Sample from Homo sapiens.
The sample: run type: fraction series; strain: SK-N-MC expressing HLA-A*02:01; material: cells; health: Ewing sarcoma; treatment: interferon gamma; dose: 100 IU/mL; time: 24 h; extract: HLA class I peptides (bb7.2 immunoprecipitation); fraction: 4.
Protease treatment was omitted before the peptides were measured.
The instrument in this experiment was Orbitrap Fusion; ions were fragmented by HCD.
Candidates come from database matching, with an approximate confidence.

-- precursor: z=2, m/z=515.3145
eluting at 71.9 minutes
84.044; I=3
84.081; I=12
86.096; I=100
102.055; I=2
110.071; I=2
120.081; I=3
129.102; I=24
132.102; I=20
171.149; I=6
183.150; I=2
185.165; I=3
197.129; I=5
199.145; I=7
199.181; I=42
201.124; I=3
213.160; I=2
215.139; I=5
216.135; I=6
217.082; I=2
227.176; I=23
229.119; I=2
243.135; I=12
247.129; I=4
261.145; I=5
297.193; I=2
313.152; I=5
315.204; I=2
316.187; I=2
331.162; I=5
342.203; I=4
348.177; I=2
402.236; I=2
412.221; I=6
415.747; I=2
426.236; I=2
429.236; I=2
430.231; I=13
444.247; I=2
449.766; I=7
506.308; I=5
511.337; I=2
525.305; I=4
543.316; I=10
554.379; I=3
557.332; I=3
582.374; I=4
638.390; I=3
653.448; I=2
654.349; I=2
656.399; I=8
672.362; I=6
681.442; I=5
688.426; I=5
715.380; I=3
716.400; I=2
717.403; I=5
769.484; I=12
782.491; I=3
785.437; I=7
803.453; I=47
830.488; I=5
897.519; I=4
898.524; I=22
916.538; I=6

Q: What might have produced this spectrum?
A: LLDSKVIEI
Confidence in the match: 99%

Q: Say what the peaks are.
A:
86.096  imm. L/I
803.453  y7
199.181  a2
227.176  b2
898.524  b8
132.102  y1
430.231  internal DSKV
243.135  y2-H2O
84.081  imm. K-NH3
769.484  b7
656.399  b6
785.437  y7-H2O
449.766  b8++
916.538  y8
216.135  internal SK
688.426  y6
261.145  y2
331.162  internal DSK
506.308  p-H2O++
313.152  internal DSK-H2O
342.203  b3
557.332  b5
185.165  internal VI-CO
84.044  imm. E-H2O
638.390  b6-H2O
201.124  internal LD-CO
229.119  internal LD
444.247  internal LDSK
213.160  internal VI
102.055  imm. E
297.193  internal SKV-H2O
429.236  b4
315.204  internal SKV

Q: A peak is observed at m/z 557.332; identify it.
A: m/z 557.332, ion b5, the first 5 residues (LLDSK), charge 1+.